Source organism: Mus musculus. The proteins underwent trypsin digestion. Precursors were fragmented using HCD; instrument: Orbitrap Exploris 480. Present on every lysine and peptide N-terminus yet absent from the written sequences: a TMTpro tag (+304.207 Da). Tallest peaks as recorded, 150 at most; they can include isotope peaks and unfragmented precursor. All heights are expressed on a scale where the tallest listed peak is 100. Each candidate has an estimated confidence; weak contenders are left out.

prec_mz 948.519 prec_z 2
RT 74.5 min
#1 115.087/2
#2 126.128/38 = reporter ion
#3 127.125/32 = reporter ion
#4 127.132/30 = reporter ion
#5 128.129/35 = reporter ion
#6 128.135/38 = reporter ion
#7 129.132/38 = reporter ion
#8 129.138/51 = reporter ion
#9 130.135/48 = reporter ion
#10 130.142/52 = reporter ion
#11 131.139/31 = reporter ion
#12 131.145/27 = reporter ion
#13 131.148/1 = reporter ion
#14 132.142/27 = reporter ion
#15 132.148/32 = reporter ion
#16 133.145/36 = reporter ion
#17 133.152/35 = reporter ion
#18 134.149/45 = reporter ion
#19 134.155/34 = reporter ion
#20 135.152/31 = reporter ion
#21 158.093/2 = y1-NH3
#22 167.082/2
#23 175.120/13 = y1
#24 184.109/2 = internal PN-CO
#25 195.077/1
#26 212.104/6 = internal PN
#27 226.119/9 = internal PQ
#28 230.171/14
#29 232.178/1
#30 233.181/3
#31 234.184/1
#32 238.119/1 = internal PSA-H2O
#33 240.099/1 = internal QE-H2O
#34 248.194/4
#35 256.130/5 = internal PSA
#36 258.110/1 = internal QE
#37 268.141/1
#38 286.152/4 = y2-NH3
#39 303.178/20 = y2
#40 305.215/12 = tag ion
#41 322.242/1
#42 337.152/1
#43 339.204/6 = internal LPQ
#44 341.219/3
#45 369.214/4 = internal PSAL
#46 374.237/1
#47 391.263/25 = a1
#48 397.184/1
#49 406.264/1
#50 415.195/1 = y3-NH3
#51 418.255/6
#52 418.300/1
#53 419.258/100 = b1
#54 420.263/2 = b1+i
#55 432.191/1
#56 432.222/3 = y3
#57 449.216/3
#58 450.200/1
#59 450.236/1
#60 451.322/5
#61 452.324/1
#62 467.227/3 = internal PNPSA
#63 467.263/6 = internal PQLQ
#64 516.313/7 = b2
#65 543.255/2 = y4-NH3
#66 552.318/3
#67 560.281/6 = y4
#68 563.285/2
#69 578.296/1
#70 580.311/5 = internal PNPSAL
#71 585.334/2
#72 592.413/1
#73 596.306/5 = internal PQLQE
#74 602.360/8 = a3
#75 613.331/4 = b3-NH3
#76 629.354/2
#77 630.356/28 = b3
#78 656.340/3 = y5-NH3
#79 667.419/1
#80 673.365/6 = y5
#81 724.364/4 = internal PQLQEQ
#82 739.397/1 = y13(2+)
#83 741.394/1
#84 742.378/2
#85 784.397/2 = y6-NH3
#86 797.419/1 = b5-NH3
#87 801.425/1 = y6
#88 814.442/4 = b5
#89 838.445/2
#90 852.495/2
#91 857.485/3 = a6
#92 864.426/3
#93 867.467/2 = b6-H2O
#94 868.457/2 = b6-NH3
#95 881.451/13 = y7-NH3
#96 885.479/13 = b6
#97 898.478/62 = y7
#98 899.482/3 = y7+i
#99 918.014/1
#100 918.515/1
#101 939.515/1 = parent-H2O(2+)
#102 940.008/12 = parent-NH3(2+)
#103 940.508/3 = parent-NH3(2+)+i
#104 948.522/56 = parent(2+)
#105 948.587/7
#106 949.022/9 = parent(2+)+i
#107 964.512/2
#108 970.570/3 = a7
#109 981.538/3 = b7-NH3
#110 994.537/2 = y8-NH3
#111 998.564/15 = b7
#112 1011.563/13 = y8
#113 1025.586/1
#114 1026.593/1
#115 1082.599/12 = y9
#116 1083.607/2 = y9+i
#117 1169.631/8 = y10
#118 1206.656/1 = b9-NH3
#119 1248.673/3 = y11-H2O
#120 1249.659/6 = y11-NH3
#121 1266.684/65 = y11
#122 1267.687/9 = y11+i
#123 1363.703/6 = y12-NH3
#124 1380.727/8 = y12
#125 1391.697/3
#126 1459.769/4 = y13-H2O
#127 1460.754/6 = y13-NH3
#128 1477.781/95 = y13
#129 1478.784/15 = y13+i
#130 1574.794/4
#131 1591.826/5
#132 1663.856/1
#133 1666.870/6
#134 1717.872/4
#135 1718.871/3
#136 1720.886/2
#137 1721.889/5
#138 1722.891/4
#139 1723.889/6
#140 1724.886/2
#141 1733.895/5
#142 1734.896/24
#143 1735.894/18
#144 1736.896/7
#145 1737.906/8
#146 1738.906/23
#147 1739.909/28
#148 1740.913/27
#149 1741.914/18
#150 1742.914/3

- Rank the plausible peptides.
  1) NPNPSALPQLQEQR	99%

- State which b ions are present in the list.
  b1, b2, b3, b5, b6 and b7.